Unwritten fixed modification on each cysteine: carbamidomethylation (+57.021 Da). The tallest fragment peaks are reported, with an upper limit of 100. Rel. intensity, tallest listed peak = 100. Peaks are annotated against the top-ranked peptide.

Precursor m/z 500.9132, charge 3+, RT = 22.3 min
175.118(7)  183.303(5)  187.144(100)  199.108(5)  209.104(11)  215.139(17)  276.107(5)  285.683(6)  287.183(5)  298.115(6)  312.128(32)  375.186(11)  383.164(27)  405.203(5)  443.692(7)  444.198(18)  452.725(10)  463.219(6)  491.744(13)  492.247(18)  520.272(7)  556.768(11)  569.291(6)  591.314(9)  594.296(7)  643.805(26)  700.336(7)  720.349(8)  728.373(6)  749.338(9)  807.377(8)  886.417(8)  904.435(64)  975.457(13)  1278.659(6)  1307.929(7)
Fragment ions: y5 at 520.272 | y6 at 591.314 | y7 at 720.349 | y8 at 807.377 | y9 at 904.435 | y9 2+ at 452.725 | y10 at 975.457 | y11 2+ at 556.768 | y13 2+ at 643.805 | y14 2+ at 700.336 | b2 at 215.139 | y9-H2O at 886.417 | a2 at 187.144 | HA internal at 209.104 | SSH internal at 312.128 | SSHA internal at 383.164
First choice: TLSSHAPSEATNSAK [very strong, 99%]
Formula: C61H101N19O25; Protein match: Sorting nexin-1 (Snx1, G3H530); Position in protein: 112-126

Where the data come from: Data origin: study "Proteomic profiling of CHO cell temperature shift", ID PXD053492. Species of origin: Cricetulus griseus. Sample conditions: strain: CHO-K1 (monoclonal antibody producing); material: cells; medium: SFM-II; treatment: temperature shift to 31 °C. Proteolysis was carried out with trypsin. Fragmentation was carried out by HCD, with Orbitrap Eclipse as the instrument.